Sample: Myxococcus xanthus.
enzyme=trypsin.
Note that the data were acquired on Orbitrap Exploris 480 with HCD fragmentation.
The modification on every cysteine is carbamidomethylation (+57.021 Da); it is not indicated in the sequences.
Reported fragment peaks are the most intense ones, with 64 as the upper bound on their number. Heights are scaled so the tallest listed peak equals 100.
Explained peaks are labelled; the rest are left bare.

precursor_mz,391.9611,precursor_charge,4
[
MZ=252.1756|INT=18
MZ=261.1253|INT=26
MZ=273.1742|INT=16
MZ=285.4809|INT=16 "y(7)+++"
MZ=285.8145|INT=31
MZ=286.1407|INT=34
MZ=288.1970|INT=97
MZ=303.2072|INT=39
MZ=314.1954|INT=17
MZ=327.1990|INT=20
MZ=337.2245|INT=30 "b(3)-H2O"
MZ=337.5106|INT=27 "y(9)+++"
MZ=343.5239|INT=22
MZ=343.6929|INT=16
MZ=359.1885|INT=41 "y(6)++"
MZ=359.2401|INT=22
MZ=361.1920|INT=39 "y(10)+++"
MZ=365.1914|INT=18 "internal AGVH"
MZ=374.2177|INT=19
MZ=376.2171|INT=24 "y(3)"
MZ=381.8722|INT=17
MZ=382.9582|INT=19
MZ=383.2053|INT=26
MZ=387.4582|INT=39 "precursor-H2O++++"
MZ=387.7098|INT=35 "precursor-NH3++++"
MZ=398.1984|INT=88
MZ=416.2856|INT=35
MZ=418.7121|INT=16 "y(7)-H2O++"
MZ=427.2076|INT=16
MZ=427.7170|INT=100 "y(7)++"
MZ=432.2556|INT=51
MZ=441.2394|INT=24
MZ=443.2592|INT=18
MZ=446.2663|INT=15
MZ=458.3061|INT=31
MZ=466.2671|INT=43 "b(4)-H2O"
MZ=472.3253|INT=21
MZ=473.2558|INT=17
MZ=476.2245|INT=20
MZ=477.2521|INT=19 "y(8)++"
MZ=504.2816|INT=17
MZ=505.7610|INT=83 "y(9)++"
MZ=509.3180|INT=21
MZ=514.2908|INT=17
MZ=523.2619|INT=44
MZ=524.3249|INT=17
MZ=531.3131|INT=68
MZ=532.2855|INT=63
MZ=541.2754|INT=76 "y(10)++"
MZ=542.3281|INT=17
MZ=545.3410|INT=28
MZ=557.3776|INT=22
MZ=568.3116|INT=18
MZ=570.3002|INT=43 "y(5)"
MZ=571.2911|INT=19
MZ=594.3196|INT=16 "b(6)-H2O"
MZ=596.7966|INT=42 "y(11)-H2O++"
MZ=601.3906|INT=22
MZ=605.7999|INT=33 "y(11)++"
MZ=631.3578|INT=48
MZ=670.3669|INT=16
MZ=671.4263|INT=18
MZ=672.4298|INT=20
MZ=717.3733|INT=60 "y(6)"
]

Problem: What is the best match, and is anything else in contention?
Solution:
- QLLEAGVHFGHQTK - near certain
Further peaks fit a co-eluting peptide: FRVEVLEKR, charge 3, m/z 392.57; its peaks: 432.2556 y(3), 532.2855 b(4), 545.3410 y(4), 631.3578 b(5)